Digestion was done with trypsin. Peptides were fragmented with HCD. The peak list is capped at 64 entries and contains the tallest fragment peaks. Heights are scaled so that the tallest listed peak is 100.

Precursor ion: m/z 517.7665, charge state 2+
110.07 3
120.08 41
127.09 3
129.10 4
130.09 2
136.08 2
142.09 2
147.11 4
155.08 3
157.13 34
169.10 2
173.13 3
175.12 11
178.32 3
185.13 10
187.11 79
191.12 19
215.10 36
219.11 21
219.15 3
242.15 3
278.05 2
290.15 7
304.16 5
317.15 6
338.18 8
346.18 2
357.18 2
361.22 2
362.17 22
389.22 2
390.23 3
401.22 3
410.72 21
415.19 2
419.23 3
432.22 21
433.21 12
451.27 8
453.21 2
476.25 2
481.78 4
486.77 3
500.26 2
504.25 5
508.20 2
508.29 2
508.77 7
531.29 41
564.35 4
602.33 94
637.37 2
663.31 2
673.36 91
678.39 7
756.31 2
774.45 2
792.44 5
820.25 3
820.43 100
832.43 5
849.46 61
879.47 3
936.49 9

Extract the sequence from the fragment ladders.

In neutral form, the 2+ precursor at m/z 517.7665 has a mass of 1033.518 Da.

y-ion ladder, read starting at the C-terminus, from H2O plus a proton (19.018):
y1 175.12: +156.10 = R
y2 304.16: +129.04 = E
y3 432.22: +128.06 = Q
y4 531.29: +99.07 = V
y5 602.33: +71.04 = A
y6 673.36: +71.03 = A
y7 820.43: +147.07 = F
From the final y ion to the whole peptide (MH+): 214.10 = possibly D + V (order not shown)

The b ions, taken from the N-terminus, build up from a proton (1.007):
b2 215.10: +214.09 = possibly D + V (order not shown)
b3 362.17: +147.07 = F
b4 433.21: +71.04 = A
b5 504.25: +71.04 = A

Combined: (214.09 Da)FAAVQER. These steps give only the mass of each gap.

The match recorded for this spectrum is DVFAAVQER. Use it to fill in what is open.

DV weighs 214.095, for the gap of 214.09.
Total: 1033.519 Da calculated, 1033.518 Da from the precursor.

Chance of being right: 99%
Fragment matches:
175.12	y1+
304.16	y2+
432.22	y3+
531.29	y4+
602.33	y5+
673.36	y6+
820.43	y7+
410.72	y7++
215.10	b2+
362.17	b3+
433.21	b4+
504.25	b5+
415.19	b4-H2O+
187.11	a2+
476.25	a5+
191.12	internal-FA-CO
219.11	internal-FA
242.15	internal-AAV
290.15	internal-FAA
357.18	internal-VQE
389.22	internal-VFAA
120.08	imm(F)